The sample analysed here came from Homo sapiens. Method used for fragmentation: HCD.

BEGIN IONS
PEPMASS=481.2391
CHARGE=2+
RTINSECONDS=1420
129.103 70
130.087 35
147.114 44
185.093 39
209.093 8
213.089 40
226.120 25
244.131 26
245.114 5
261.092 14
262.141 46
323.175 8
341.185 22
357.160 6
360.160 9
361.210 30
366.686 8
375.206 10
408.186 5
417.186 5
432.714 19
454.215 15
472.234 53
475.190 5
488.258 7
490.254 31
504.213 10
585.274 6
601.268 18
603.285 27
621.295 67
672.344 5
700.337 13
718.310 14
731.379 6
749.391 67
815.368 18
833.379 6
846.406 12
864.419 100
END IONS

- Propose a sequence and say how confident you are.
  PDKMEVDK
Est. probability: 99%
Other possibilities: none

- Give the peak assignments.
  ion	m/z
y1-H2O	129.103
y1-NH3	130.087
y1	147.114
a2	185.093
b2	213.089
y2-H2O	244.131
y2-NH3	245.114
int. ME	261.092
y2	262.141
b3-H2O	323.175
b3	341.185
int. MEV	360.160
y3	361.210
y6-NH3²⁺	366.686
b7²⁺	408.186
y7²⁺	432.714
b4-H2O	454.215
precursor-H2O²⁺	472.234
int. MEVD	475.190
int. KMEV	488.258
y4	490.254
int. DKME	504.213
b5	601.268
y5-H2O	603.285
y5	621.295
a6	672.344
b6	700.337
y6-H2O	731.379
y6	749.391
b7	815.368
y7-H2O	846.406
y7	864.419

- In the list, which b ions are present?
  b2, b3, b5, b6 and b7.